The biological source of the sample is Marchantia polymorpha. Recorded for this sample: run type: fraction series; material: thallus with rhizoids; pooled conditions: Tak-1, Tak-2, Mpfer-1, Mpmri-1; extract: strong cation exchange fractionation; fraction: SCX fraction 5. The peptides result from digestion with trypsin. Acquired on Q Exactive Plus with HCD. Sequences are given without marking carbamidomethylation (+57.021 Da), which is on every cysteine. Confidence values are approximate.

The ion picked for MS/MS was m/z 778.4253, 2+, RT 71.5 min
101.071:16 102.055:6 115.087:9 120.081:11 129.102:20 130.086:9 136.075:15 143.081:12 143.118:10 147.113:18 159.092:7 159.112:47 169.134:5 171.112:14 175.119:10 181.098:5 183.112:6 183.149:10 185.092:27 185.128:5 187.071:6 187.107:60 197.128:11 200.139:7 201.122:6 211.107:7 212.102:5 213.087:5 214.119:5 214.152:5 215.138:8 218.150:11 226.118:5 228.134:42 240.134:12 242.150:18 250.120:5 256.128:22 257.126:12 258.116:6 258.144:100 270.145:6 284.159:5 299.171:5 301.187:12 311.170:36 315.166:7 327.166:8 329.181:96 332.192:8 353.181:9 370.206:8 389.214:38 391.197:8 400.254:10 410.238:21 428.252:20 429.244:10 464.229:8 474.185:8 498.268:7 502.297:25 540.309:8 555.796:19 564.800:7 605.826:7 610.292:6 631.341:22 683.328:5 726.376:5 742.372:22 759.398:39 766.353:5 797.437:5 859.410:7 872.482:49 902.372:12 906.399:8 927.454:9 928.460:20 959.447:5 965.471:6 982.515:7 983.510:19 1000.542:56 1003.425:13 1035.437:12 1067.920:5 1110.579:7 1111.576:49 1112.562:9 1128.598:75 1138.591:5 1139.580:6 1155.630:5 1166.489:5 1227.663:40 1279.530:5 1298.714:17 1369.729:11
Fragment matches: 258.144 is b3; 329.181 is b4; 1128.598 is y10; 187.107 is b2; 1000.542 is y9; 1111.576 is y10-NH3; 872.482 is y8; 159.112 is a2; 228.134 is VQ internal; 1227.663 is y11; 759.398 is y7; 389.214 is y4; 311.170 is b4-H2O; 502.297 is y5; 631.341 is y6; 742.372 is y7-NH3; 410.238 is b5-H2O; 428.252 is b5; 129.102 is y1-H2O; 555.796 is y10-H2O(2+); 983.510 is y9-NH3; 242.150 is QI internal; 147.113 is y1; 1298.714 is y12; 101.071 is imm. Q; 171.112 is VA internal; 143.081 is AA internal; 301.187 is a4; 257.126 is QQ internal; 240.134 is b3-H2O; 218.150 is y2; 1369.729 is y13; 400.254 is a5; 143.118 is VA-CO internal; 130.086 is y1-NH3; 115.087 is AA-CO internal; 370.206 is QQI internal; 332.192 is y3; 498.268 is QQIQ internal; 605.826 is y11-NH3(2+); 315.166 is y3-NH3; 200.139 is y2-H2O; 564.800 is y10(2+); 1110.579 is y10-H2O; 201.122 is y2-NH3; 102.055 is imm. E; 214.152 is QI-CO internal; 299.171 is AVQ internal
Sequence: SVAAVQQIQELGNAK
Certainty: very high
Modifications: none
Elemental formula: C66H114N20O23
Calculated mass: 1554.8366 Da
Matched intensity: 74%
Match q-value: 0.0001
Protein match: Transcription initiation factor TFIID subunit 12 domain-containing protein (AXG93_2015s1120, A0A176W4J6)
Position in protein: 799-813
Neutral mass: 1554.836 Da
Residues whose order the peaks leave open: S1-V2